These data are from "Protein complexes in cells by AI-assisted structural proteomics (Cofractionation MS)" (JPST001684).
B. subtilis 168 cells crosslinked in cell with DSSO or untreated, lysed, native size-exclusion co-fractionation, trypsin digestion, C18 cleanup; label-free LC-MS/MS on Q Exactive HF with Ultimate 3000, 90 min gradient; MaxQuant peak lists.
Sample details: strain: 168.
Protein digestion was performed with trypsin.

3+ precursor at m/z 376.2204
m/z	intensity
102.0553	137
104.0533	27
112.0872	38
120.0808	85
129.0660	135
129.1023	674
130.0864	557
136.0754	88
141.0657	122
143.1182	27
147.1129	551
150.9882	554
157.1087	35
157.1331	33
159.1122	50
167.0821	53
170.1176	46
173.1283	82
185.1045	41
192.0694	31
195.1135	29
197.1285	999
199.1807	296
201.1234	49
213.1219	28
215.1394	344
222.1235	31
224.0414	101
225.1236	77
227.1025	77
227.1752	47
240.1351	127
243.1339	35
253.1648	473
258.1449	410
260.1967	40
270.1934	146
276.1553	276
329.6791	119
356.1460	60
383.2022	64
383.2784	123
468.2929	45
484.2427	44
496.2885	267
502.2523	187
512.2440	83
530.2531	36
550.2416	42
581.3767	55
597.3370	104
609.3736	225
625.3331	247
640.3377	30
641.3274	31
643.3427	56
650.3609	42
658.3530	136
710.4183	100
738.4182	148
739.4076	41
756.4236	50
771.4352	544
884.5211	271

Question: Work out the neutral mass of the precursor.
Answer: Taking the proton mass 1.00728 off the m/z and then multiplying by 3 gives 1125.639 Da.

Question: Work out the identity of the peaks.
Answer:
- 147.1129: y1 +K
- 276.1553: y2 +E
- 502.2523: y4 +PE
- 658.3530: y5 +R
- 329.6791: y5(2+)
- 771.4352: y6 +I
- 884.5211: y7 +I
- 243.1339: b2 +EL
- 129.1023: y1-18
- 130.0864: y1-17
- 258.1449: y2-18
- 484.2427: y4-18
- 640.3377: y5-18
- 641.3274: y5-17
- 225.1236: b2-18
- 102.0553: a1
- 215.1394: a2
- 356.1460: int(PEE)
- 383.2022: int(RPE)
- 383.2784: int(IIR)
- 496.2885: int(IRPE)
- 512.2440: int(RPEE)
- 112.0872: R-17 immonium

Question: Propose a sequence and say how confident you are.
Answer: ELIIRPEEK
How sure: 0.99
Close rivals: none

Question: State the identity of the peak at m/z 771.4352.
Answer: m/z 771.4352 is identified as y6, representing the last 6 residues (IRPEEK), charge 1+.

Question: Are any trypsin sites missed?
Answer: None were missed.